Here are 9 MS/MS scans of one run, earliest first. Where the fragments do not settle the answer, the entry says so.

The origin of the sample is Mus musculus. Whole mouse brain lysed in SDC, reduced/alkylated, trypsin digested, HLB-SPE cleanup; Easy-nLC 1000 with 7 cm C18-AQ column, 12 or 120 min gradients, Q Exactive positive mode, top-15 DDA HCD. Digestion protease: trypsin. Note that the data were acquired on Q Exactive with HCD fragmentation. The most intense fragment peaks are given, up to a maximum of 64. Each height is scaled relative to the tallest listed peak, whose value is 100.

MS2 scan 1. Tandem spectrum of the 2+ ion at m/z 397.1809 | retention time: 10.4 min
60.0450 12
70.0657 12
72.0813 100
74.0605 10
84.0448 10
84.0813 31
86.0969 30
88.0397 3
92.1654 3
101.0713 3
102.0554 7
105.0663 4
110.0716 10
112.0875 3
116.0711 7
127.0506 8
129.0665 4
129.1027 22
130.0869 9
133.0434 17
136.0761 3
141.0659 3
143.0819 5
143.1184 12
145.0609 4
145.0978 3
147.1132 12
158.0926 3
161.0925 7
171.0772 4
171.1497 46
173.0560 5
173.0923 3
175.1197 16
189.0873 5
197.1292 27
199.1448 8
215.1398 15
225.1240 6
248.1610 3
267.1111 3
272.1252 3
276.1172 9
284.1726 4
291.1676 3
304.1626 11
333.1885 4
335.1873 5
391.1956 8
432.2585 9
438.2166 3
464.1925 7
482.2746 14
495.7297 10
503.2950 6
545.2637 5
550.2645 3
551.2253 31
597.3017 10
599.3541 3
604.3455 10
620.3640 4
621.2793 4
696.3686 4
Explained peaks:
* 147.1132 = y1 +K
* 291.1676 = y3 +SG
* 550.2645 = y5 +VC[Carbamidomethyl]
* 129.1027 = y1-H2O
* 130.0869 = y1-NH3
* 102.0554 = a1
* 60.0450 = imm S
* 72.0813 = imm V
* 84.0448 = imm E-H2O
* 84.0813 = imm K-NH3
* 133.0434 = imm C(cam)
Proposed sequence: ENVC[Carbamidomethyl]SGK (50%) or QDMGNTK (10%)
Another sequence also explains some of the peaks.
Measured neutral mass: 792.347 Da

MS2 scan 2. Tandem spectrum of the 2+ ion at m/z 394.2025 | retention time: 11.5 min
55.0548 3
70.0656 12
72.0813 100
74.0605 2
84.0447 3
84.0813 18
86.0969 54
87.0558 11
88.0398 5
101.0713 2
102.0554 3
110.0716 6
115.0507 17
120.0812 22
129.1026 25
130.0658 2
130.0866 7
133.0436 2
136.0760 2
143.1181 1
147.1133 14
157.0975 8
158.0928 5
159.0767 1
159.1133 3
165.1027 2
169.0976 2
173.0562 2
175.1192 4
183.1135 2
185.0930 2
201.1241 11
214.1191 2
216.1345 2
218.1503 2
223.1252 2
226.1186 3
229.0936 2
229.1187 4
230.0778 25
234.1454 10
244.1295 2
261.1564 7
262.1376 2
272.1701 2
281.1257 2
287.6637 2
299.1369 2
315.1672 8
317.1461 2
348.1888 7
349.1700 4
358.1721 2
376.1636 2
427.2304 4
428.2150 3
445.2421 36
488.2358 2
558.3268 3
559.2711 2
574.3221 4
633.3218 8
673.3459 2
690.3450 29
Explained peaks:
* 147.1133 = y1 +K
* 261.1564 = y2 +N
* 348.1888 = y3 +S
* 445.2421 = y4 +P
* 223.1252 = y4²⁺
* 558.3268 = y5 +L
* 115.0507 = b2 +GG
* 230.0778 = b3 +D
* 129.1026 = y1-H2O
* 130.0866 = y1-NH3
* 244.1295 = y2-NH3
* 427.2304 = y4-H2O
* 428.2150 = y4-NH3
* 214.1191 = y4-H2O²⁺
* 87.0558 = a2
* 281.1257 = internal-PSN-H2O
* 299.1369 = internal-PSN
* 70.0656 = imm P
* 84.0813 = imm K-NH3
* 86.0969 = imm L/I
* 88.0398 = imm D
Proposed sequence: GGDLPSNK (99%)
Mods: none
Matched intensity: 48%
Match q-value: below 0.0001
Source protein: Neurofascin (Nfasc, Q810U3)
Measured neutral mass: 786.390 Da
Residues whose order the peaks leave open: none

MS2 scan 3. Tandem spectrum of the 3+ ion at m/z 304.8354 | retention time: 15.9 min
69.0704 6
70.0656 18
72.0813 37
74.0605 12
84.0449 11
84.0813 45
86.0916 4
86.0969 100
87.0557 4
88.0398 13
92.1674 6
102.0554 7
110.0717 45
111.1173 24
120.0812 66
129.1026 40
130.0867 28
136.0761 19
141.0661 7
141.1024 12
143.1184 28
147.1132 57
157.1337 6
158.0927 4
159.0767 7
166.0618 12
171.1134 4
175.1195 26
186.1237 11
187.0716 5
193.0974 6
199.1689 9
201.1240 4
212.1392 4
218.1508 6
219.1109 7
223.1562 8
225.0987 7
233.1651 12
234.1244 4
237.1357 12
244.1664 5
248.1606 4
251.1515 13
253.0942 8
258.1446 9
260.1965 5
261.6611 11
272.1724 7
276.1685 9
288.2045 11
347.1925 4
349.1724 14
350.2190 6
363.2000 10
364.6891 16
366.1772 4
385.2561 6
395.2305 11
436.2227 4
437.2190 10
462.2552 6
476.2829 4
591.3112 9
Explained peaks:
* 175.1195 = y1 +R
* 276.1685 = y2 +T
* 363.2000 = y3 +S
* 476.2829 = y4 +L
* 591.3112 = y5 +D
* 364.6891 = y6²⁺ +H
* 437.2190 = b4
* 219.1109 = b4²⁺
* 158.0927 = y1-NH3
* 157.1337 = a2
* 366.1772 = internal-IHD
* 74.0605 = imm T
* 86.0969 = imm L/I
* 88.0398 = imm D
* 110.0717 = imm H
Proposed sequence: AIHDLSTR (99%)
Mods: none
Matched intensity: 30%
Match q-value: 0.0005
Source protein: Transmembrane protein 163 (Tmem163, Q8C996)
Measured neutral mass: 911.484 Da
Residues whose order the peaks leave open: A1-I2

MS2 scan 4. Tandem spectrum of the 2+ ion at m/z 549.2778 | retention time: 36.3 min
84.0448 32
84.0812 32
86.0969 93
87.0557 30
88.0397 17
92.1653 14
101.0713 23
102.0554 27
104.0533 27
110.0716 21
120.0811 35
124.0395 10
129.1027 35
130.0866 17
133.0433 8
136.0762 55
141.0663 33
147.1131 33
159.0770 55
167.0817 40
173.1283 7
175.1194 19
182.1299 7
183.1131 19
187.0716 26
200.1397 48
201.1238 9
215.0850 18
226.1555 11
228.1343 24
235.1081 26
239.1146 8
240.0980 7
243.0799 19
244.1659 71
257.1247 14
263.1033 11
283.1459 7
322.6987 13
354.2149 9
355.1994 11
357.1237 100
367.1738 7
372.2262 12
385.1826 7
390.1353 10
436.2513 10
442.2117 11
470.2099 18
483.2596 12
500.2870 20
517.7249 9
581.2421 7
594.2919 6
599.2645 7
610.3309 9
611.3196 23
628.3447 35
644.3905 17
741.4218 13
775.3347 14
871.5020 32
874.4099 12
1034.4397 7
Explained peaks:
* 147.1131 = y1 +K
* 244.1659 = y2 +P
* 372.2262 = y3 +Q
* 500.2870 = y4 +Q
* 628.3447 = y5 +Q
* 741.4218 = y6 +L
* 243.0799 = b2 +[Gln->pyro-Glu]-QM
* 357.1237 = b3 +N
* 470.2099 = b4 +L
* 129.1027 = y1-H2O
* 130.0866 = y1-NH3
* 226.1555 = y2-H2O
* 354.2149 = y3-H2O
* 355.1994 = y3-NH3
* 483.2596 = y4-NH3
* 611.3196 = y5-NH3
* 581.2421 = b5-NH3
* 84.0448 = a1
* 215.0850 = a2
* 442.2117 = a4
* 385.1826 = internal-QQQ
* 84.0812 = imm K-NH3
* 86.0969 = imm L/I
* 87.0557 = imm N
* 101.0713 = imm Q
* 104.0533 = imm M
Proposed sequence: [Gln->pyro-Glu]-QMNLQQQPK (99%)
Mods: cyclisation to pyroglutamate on the N-terminus
Matched intensity: 51%
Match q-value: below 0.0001
Measured neutral mass: 1096.541 Da
Residues whose order the peaks leave open: Q1-M2

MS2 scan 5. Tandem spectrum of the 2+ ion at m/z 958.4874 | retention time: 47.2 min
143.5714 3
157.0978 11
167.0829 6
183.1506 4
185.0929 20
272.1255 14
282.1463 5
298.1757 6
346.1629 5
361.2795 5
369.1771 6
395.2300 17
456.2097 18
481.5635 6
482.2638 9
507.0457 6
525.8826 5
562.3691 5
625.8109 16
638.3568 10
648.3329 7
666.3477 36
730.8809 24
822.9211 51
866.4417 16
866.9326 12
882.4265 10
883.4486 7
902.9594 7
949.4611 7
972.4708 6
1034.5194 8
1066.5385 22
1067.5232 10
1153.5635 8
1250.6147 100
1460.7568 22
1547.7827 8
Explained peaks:
* 1066.5385 = y12
* 1153.5635 = y13 +S
* 1250.6147 = y14 +P
* 625.8109 = y14²⁺
* 1460.7568 = y16 +PL
* 730.8809 = y16²⁺
* 1547.7827 = y17 +S
* 822.9211 = y18²⁺ +P
* 866.4417 = y19²⁺ +S
* 185.0929 = b2 +SP
* 272.1255 = b3 +S
* 369.1771 = b4 +P
* 456.2097 = b5 +S
* 666.3477 = b7 +PL
* 1034.5194 = b11
* 167.0829 = b2-H2O
* 648.3329 = b7-H2O
* 157.0978 = a2
* 638.3568 = a7
* 282.1463 = internal-PSP
* 298.1757 = internal-SPL
* 395.2300 = internal-PSPL
Proposed sequence: SPSPSPLPSPSPGSGPSAGPR (90%)
Mods: none
Matched intensity: 80%
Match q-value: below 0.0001
Source protein: SH3 and multiple ankyrin repeat domains protein 3 (Shank3, Q4ACU6)
Measured neutral mass: 1914.960 Da
Residues whose order the peaks leave open: S1-P2, P6-L7, P10-S11, P12-R21

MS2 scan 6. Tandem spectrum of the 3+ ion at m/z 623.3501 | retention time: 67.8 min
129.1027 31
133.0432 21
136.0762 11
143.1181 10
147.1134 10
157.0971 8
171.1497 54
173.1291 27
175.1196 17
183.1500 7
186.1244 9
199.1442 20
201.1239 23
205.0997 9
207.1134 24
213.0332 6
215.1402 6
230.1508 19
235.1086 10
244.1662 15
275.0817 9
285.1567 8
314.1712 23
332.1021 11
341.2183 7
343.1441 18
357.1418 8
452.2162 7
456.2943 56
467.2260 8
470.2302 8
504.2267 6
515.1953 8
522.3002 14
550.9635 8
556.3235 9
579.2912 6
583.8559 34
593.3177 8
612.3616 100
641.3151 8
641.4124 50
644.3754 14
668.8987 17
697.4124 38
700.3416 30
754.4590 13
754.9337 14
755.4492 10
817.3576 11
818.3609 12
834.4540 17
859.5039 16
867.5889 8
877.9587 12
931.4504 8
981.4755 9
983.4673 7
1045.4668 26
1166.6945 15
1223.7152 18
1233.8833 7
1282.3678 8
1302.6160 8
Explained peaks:
* 175.1196 = y1 +R
* 456.2943 = y4 +PLA
* 641.4124 = y6 +GK
* 867.5889 = y8 +LL
* 1166.6945 = y11 +PSD
* 583.8559 = y11²⁺
* 1223.7152 = y12 +G
* 612.3616 = y12²⁺
* 668.8987 = y13²⁺ +L
* 697.4124 = y14²⁺ +G
* 834.4540 = y16²⁺ +C[Carbamidomethyl]N
* 201.1239 = b2 +LS
* 343.1441 = b3-H2O
* 515.1953 = b5-NH3
* 173.1291 = a2
* 186.1244 = internal-GK
* 275.0817 = internal-C[Carbamidomethyl]N
* 285.1567 = internal-NGL
* 332.1021 = internal-C[Carbamidomethyl]NG
* 357.1418 = internal-GPSD
* 133.0432 = imm C(cam)
Proposed sequence: LSC[Carbamidomethyl]NGLGPSDLLGKPLAR (90%)
Mods: carbamidomethylation on C3
Matched intensity: 48%
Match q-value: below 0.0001
Measured neutral mass: 1867.028 Da
Residues whose order the peaks leave open: L1-S2, C3-N4, P8-D10, G13-K14, P15-A17

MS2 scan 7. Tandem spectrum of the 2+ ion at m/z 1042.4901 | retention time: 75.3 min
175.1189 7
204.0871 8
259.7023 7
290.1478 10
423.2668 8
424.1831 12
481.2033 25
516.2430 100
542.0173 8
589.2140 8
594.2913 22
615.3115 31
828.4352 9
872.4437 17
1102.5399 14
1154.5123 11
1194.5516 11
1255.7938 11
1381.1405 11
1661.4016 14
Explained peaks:
* 175.1189 = y1 +R
* 290.1478 = y2 +D
* 516.2430 = y4 +PE
* 615.3115 = y5 +V
* 872.4437 = y8 +GTV
* 1102.5399 = y10 +TE
* 424.1831 = b5
* 481.2033 = b6 +G
* 594.2913 = b7 +L
Proposed sequence: [Gln->pyro-Glu]-QPSGAGLC[Carbamidomethyl]DITEGTVVPEDR (90%)
Mods: cyclisation to pyroglutamate on the N-terminus and carbamidomethylation on C8
Matched intensity: 69%
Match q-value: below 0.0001
Source protein: Syntaxin-binding protein 5 (Stxbp5, Q8K400)
Measured neutral mass: 2082.966 Da
Residues whose order the peaks leave open: Q1-A5, C8-I10, T11-E12, G13-V15, P17-E18

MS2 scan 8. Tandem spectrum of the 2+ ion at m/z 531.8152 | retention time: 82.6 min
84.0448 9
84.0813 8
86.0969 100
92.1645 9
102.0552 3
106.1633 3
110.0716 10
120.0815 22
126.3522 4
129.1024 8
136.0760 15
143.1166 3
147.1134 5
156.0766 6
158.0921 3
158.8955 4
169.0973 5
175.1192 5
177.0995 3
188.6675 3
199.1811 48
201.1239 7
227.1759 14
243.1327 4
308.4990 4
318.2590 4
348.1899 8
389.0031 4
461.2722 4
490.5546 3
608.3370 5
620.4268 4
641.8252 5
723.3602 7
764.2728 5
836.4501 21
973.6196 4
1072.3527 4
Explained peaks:
* 147.1134 = y1 +K
* 348.1899 = y3 +NS
* 461.2722 = y4 +L
* 608.3370 = y5 +F
* 723.3602 = y6 +D
* 836.4501 = y7 +L
* 227.1759 = b2 +LI
* 129.1024 = y1-H2O
* 199.1811 = a2
* 84.0813 = imm K-NH3
* 86.0969 = imm L/I
* 120.0815 = imm F
Proposed sequence: LILDFLNSK (99%)
Mods: none
Matched intensity: 65%
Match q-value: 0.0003
Source protein: WD repeat-containing protein 47 (Wdr47, Q8CGF6)
Measured neutral mass: 1061.616 Da
Residues whose order the peaks leave open: N7-S8

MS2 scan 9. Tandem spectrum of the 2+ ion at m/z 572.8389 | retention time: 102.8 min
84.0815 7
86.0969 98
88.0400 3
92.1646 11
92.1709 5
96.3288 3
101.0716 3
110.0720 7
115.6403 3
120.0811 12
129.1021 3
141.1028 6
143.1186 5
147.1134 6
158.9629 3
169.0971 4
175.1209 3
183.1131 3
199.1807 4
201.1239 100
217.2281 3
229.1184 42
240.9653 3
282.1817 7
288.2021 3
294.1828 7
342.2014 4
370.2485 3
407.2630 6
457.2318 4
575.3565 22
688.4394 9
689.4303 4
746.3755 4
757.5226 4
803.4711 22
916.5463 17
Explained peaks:
* 147.1134 = y1 +K
* 294.1828 = y2 +F
* 407.2630 = y3 +L
* 575.3565 = y5 +PA
* 688.4394 = y6 +L
* 803.4711 = y7 +D
* 916.5463 = y8 +I
* 229.1184 = b2 +DI
* 342.2014 = b3 +I
* 457.2318 = b4 +D
* 129.1021 = y1-H2O
* 88.0400 = a1
* 201.1239 = a2
* 141.1028 = internal-PA-CO
* 169.0971 = internal-PA
* 282.1817 = internal-LPA
* 84.0815 = imm K-NH3
* 86.0969 = imm L/I
* 120.0811 = imm F
Proposed sequence: DIIDLPALFK (99%)
Mods: none
Matched intensity: 83%
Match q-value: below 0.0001
Source protein: Protein-arginine deiminase type-2 (Padi2, Q08642)
Measured neutral mass: 1143.663 Da
Residues whose order the peaks leave open: D1-I2, P6-A7